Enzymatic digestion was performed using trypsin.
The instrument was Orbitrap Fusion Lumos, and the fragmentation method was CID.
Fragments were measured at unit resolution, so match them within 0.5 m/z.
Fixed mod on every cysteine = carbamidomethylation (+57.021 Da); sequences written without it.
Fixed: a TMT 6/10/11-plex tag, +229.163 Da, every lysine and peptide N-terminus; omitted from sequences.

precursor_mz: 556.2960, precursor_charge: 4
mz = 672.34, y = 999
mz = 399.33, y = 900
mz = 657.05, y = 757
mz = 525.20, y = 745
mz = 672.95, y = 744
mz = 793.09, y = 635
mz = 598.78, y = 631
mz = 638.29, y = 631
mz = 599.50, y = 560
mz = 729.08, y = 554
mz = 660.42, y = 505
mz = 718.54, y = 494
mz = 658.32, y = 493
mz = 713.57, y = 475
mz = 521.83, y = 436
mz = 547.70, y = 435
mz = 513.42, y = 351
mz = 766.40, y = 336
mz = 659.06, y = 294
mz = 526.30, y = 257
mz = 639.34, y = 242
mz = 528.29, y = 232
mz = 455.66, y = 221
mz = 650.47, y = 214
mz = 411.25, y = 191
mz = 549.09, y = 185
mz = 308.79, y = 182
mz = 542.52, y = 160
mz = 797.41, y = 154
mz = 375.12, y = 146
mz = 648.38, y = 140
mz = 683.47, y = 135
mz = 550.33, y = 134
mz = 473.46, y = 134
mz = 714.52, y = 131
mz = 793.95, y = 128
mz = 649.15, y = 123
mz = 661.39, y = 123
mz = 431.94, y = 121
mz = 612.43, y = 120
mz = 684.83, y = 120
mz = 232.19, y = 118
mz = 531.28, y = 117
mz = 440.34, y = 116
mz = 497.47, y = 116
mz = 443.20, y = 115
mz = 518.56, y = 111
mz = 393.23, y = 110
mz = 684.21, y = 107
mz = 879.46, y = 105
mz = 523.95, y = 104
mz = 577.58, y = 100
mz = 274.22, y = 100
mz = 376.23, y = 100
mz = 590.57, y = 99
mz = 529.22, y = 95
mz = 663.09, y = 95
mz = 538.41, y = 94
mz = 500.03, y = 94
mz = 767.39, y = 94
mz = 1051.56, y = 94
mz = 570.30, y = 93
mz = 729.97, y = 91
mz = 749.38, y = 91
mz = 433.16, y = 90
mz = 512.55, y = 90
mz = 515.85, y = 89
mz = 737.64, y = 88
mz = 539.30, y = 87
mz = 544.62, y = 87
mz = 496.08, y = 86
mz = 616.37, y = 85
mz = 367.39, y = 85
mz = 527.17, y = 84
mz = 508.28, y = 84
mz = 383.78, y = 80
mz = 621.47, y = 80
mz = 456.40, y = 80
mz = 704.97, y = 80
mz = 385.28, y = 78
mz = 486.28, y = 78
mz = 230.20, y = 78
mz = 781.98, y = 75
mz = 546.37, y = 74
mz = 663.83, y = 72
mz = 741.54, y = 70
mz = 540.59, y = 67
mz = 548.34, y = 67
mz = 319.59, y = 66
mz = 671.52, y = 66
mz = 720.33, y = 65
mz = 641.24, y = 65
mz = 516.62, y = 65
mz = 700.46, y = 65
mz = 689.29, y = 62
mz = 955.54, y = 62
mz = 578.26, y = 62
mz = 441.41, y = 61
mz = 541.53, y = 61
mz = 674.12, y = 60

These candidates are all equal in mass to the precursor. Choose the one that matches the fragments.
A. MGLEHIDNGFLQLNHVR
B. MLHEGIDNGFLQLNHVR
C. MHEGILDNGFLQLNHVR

A. Totals of matched b and y ions: 29 for A, 27 for B and 26 for C.

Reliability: very strong, 99%
Peak annotations: y2 = 274.22, y3 = 411.25, y4 = 525.20, y5 = 638.29, y5²⁺ = 319.59, y6 = 766.40, y7 = 879.46, y9²⁺ = 542.52, y10²⁺ = 599.50, y11²⁺ = 657.05, y12²⁺ = 713.57, y13²⁺ = 781.98, y13³⁺ = 521.83, b3 = 531.28, b4 = 660.42, b5 = 797.41, b5²⁺ = 399.33, b8²⁺ = 570.30, b9²⁺ = 598.78, b10²⁺ = 672.34, b11²⁺ = 729.08, b12²⁺ = 793.09, y3-H2O = 393.23, y4-NH3 = 508.28, y6-NH3 = 749.38, y4+i = 526.30, y5+i = 639.34, b4+i = 661.39, y6+i = 767.39